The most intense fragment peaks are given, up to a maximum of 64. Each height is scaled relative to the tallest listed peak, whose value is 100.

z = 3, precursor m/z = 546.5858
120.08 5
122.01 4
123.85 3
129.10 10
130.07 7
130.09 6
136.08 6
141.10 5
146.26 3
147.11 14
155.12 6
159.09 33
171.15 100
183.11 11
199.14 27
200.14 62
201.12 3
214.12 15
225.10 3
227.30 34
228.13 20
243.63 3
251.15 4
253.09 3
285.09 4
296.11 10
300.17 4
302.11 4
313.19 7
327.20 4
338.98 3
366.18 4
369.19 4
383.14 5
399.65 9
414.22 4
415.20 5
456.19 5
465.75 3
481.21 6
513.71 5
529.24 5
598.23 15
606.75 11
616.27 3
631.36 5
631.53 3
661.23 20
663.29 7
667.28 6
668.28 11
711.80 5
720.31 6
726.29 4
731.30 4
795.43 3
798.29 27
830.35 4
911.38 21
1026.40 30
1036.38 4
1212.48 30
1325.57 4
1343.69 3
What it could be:
1. VVNLWDLHDYSC[+45.9877]K [confident]
Chemical formula: C73H108N18O21S2 | Precursor error: -1.4 ppm | Share of listed intensity explained: 79% | Residues whose order the peaks leave open: D9-Y10
Peak annotations: 171.15 (a2), 200.14 (NL-28 internal), 159.09 (Imm-W), 1212.48 (y9), 1026.40 (y8), 199.14 (b2), 798.29 (y6), 911.38 (y7), 661.23 (y5), 228.13 (NL internal), 598.23 (y9-17^2+), 214.12 (VN internal), 147.11 (y1), 606.75 (y9^2+), 296.11 (y2), 129.10 (y1-18), 399.65 (y6^2+), 313.19 (b3), 663.29 (y10^2+), 136.08 (Imm-Y), 481.21 (DLHD internal), 720.31 (y11^2+), 130.09 (y1-17), 711.80 (y11-17^2+), 415.20 (LWD internal), 456.19 (y7^2+), 383.14 (y3), 529.24 (NLWD internal), 513.71 (y8^2+), 302.11 (WD internal), 414.22 (NLW internal), 300.17 (LW internal), 1325.57 (y10), 327.20 (VNL internal), 366.18 (DLH internal), 251.15 (LH internal), 225.10 (HD-28 internal), 253.09 (HD internal)

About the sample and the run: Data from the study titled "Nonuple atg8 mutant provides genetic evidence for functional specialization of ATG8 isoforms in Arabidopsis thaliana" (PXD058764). The sample derives from Arabidopsis thaliana. The study tests whether the nine ATG8 isoforms of Arabidopsis thaliana have specialised functions, using a nonuple atg8 mutant complemented with single isoforms. Proximity labelling proteomics (TurboID fused to ATG8A or ATG8H, with TurboID alone as control) in seedlings under nitrogen starvation or control medium identifies isoform-specific interactors. Peptides were produced with trypsin as the protease. How were the spectra acquired? On Orbitrap Exploris 480, using HCD.